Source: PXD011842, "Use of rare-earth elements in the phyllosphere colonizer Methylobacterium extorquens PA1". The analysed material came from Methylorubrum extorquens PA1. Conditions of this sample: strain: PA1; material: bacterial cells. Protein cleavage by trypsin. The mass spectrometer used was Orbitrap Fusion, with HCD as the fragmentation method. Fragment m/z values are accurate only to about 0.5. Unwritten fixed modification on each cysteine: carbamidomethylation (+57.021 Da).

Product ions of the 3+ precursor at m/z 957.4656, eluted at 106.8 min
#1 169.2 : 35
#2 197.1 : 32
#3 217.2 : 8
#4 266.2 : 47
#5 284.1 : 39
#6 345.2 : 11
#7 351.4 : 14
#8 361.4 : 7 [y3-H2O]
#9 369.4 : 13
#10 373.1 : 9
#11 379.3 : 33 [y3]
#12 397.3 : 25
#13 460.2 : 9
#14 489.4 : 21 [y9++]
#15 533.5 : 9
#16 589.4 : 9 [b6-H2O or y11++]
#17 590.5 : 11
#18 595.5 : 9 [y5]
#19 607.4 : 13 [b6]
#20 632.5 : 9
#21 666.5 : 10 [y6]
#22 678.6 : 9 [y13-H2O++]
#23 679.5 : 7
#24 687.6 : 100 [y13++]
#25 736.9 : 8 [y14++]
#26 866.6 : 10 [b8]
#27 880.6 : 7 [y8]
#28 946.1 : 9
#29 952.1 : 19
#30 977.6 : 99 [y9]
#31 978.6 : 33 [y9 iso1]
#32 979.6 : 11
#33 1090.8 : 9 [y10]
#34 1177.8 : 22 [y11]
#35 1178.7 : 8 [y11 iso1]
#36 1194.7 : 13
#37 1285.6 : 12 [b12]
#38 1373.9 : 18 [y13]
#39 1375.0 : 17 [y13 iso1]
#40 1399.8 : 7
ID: GAPFSFCVSDGCLVPVSLPTLATDTMK
Assignment confidence: near certain
Mods: only the fixed ones
Molecular formula: C126H200N30O40S3
Calculated monoisotopic mass: 2869.3700 Da
Mass error: +1.7 ppm
Intensity explained: 57%
Bond coverage: 12 of 26
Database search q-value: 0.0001
Protein match: Invasion associated locus B family protein (KEC54_16965, A0AAX3WC45)
Residues: 164-190
Neutral mass: 2869.375 Da
Stretches of unproven order: G1-F6, C7-V8, S9-C12, P15-V16, T20-L21, T23-D24, T25-K27